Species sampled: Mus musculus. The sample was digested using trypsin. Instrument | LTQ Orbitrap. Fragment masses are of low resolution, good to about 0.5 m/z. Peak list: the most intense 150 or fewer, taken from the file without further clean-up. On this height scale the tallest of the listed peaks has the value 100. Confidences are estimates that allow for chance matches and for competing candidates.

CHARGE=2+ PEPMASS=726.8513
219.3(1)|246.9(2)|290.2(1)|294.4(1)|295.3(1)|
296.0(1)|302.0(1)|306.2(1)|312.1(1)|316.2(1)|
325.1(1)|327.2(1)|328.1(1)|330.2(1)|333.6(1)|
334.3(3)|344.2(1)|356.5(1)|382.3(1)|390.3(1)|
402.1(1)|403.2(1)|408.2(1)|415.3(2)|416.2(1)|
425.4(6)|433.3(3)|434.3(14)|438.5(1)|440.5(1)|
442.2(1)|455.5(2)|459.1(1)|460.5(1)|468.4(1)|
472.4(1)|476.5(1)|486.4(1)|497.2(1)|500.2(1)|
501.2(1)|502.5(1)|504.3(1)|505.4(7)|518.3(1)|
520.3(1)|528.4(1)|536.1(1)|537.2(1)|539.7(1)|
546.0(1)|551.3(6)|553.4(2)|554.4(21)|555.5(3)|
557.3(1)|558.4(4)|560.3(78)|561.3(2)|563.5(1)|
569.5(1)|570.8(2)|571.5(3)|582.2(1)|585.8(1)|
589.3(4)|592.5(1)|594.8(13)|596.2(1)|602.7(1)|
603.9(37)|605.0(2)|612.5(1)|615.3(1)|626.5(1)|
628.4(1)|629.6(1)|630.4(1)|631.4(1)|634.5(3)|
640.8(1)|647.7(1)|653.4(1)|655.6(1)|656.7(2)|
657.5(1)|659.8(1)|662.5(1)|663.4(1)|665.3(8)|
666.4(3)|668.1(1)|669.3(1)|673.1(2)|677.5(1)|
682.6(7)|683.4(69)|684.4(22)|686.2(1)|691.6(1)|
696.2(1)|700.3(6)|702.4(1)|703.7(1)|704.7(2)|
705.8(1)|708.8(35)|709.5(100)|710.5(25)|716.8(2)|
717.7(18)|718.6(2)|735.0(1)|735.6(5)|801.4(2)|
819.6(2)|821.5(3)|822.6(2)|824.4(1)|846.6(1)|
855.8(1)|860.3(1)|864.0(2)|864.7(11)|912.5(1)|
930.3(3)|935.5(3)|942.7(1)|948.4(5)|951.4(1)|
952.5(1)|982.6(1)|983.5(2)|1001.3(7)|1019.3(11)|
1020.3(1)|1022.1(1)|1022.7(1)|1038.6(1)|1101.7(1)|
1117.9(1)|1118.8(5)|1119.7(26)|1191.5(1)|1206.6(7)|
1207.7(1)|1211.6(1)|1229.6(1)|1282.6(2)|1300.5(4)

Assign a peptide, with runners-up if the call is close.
{"DMSPSAETEAPLAK(+6)": "99%"}

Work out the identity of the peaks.
y11 2+: 560.3
y12 2+: 603.9
y11: 1119.7
precursor-H2O 2+: 717.7
y4: 434.3
y12-H2O 2+: 594.8
b10: 1019.3
y8: 864.7
b10-H2O: 1001.3
y5: 505.4
y12: 1206.6
y11-H2O 2+: 551.3
b7-H2O: 700.3
b9: 948.4
b6: 589.3
b13: 1300.5
b9-H2O: 930.3
b3: 334.3
y9: 935.5
y6: 634.5
b8-H2O: 801.4
b10 isotope: 1020.3
y12 isotope: 1207.7

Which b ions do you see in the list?
b3, b6, b9, b10 and b13.

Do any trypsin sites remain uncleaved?
None.

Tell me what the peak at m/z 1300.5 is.
The peak at m/z 1300.5 is the ion b13, which here means the first 13 residues (DMSPSAETEAPLA), charge 1+.